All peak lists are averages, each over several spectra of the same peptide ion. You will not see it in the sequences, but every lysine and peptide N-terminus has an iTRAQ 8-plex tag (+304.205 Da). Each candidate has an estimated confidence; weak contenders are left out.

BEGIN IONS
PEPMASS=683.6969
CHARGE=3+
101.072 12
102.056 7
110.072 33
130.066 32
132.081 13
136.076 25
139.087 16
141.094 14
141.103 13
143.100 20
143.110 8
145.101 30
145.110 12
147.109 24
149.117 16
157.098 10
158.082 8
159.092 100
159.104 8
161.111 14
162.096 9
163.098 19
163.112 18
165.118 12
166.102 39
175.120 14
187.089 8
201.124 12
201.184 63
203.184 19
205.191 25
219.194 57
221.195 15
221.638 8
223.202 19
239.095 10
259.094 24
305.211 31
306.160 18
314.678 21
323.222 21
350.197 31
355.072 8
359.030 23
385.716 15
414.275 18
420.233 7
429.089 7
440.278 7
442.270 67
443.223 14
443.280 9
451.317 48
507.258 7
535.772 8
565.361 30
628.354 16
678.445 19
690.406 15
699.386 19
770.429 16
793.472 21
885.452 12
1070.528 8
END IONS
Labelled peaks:
451.317  y1
565.361  y2
678.445  y3
793.472  y4
442.270  b1
221.638  b1++
628.354  b2
314.678  b2++
699.386  b3
350.197  b3++
770.429  b4
385.716  b4++
885.452  b5
443.223  b5++
507.258  b6++
1070.528  b7
535.772  b7++
414.275  a1
101.072  imm Q
110.072  imm H
159.092  imm W
305.211  cleaved tag
443.280  b1 isotope
Peptide matches:
  HWAAN(deam)QGWDLNK - 0.99
Modifications: deamidation on N5 | Molecular formula: C79[13C]14H137N25[15N]2O25 | Calculated monoisotopic mass: 2048.0689 Da | Cleavages seen: 11 of 11 | Stretches of unproven order: none

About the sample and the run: The sample is from Escherichia coli. These are HCD spectra.